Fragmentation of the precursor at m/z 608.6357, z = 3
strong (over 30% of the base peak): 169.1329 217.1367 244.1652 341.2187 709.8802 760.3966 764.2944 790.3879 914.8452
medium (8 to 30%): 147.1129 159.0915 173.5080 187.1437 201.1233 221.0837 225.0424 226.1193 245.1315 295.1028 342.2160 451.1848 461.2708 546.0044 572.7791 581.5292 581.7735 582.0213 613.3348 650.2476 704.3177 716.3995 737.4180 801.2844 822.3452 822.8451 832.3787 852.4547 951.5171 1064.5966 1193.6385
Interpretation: LMC(+58.01)PQEIVDYIADKK
How sure: high
Mods: carboxymethylation on C3
Molecular formula: C80H130N18O26S2
Calculated mass: 1822.8845 Da
Matched intensity: 31%
Cleavages seen: 9 of 14
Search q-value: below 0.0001
Measured neutral mass: 1822.885 Da
Identified fragments: 147.1129 = y1; 461.2708 = y4; 737.4180 = y6; 852.4547 = y7; 951.5171 = y8; 1064.5966 = y9; 1193.6385 = y10; 709.8802 = y12^2; 790.3879 = y13^2; 245.1315 = b2; 217.1367 = a2

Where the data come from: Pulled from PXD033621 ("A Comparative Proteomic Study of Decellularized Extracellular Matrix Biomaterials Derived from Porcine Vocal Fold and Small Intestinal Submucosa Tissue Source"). In terms of species, the sample is from Sus scrofa. The sample: material: vocal fold; treatment: decellularized. Digestion protease: trypsin. The spectra were recorded on Orbitrap Fusion.